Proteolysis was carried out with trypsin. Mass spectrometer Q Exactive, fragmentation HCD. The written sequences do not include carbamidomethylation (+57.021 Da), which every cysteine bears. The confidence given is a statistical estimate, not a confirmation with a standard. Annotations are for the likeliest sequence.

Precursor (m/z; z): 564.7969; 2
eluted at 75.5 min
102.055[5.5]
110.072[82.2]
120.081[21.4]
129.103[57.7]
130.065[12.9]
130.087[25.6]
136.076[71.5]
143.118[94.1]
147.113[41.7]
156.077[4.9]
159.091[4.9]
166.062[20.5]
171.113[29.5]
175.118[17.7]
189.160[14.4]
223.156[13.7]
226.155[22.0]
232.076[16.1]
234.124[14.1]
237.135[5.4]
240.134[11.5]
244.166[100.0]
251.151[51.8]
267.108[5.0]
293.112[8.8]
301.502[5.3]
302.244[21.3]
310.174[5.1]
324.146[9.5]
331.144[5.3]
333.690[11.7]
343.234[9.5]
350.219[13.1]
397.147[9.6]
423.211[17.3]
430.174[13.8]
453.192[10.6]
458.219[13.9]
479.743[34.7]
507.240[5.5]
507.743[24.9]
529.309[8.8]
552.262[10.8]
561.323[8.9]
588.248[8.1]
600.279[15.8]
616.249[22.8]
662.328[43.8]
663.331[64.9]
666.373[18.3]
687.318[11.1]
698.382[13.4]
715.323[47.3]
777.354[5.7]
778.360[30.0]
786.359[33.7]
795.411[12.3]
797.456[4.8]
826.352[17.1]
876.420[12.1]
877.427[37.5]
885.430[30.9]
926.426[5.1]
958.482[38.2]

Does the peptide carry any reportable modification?
No, none.

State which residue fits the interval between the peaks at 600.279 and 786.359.
A difference of 186.080 is observed; it matches tryptophan (W), residue mass 186.079.

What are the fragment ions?
102.055 → immonium E
110.072 → immonium H
129.103 → y1-H2O+
130.087 → y1-NH3+
136.076 → immonium Y
143.118 → a2+
147.113 → y1+
159.091 → immonium W
171.113 → b2+
226.155 → y2-H2O+
244.166 → y2+
267.108 → internal-EH
293.112 → internal-YE
324.146 → internal-HW
333.690 → y5++
343.234 → y3+
423.211 → internal-HWV
430.174 → internal-YEH
453.192 → internal-EHW
479.743 → y7++
529.309 → y4+
552.262 → internal-EHWV
600.279 → b5+
616.249 → internal-YEHW
666.373 → y5+
786.359 → b6+
795.411 → y6+
885.430 → b7+
958.482 → y7+

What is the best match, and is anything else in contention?
AVYEHWVPK 99%

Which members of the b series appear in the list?
b2, b5, b6 and b7.

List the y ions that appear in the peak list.
y1, y2, y3, y4, y5, y6 and y7.

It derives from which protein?
UDP-glucose 6-dehydrogenase (UGDH, Q5F3T9, Gallus gallus), residues 197 to 205 (other genes whose proteins hold it: 6).